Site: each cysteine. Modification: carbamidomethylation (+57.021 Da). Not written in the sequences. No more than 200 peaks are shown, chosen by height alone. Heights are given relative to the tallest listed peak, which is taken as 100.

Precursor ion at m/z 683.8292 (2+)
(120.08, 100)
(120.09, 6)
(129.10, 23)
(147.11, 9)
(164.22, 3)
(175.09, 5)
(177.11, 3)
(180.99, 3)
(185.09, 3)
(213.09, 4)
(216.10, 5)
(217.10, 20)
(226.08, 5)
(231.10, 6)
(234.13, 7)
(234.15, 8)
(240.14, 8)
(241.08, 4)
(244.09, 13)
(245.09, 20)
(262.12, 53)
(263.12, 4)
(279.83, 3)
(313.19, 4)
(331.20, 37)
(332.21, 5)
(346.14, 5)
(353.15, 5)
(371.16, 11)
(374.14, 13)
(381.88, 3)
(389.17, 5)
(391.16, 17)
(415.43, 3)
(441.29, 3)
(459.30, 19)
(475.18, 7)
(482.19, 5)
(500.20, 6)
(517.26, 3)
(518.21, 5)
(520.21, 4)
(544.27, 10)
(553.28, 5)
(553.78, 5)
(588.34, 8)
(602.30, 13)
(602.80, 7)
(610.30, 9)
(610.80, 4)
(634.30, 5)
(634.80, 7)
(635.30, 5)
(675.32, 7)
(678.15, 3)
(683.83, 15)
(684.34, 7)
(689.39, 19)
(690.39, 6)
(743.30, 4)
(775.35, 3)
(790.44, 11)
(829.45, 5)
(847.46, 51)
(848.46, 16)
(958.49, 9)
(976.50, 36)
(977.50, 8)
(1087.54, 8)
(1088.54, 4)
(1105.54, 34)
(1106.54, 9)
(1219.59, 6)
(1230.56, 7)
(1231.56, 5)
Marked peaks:
  147.11 y1
  234.15 y2
  331.20 y3
  459.30 y4
  588.34 y5
  689.39 y6
  790.44 y7
  847.46 y8
  976.50 y9
  1105.54 y10
  553.28 y10++
  1219.59 y11
  610.30 y11++
  262.12 b2
  391.16 b3
  520.21 b4
  129.10 y1-H2O
  313.19 y3-H2O
  441.29 y4-H2O
  829.45 y8-H2O
  958.49 y9-H2O
  1087.54 y10-H2O
  544.27 y10-H2O++
  245.09 b2-NH3
  374.14 b3-NH3
  234.13 a2
  675.32 parent-NH3++
  683.83 parent++
  185.09 int(PS)
  213.09 int(TE-H2O)
  216.10 int(NE-CO)
  226.08 int(NE-H2O)
  231.10 int(TE)
  244.09 int(NE)
  389.17 int(EGTT)
  120.08 Imm-F
  263.12 b2 isotope
  332.21 y3 isotope
  553.78 y10++ isotope
  610.80 y11++ isotope
  684.34 parent++ isotope
  690.39 y6 isotope
  848.46 y8 isotope
  977.50 y9 isotope
  1088.54 y10-H2O isotope
  1106.54 y10 isotope
Peptide matches:
- FNEEGTTEKPSK, probability 0.99
Chemical formula: C58H91N15O23 | Intensity explained: 80% | Cleavages seen: 11 of 11 | Specificity: one end was not made by the enzyme

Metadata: Enzyme: trypsin. Fragmentation: HCD; instrument: Orbitrap Exploris 480.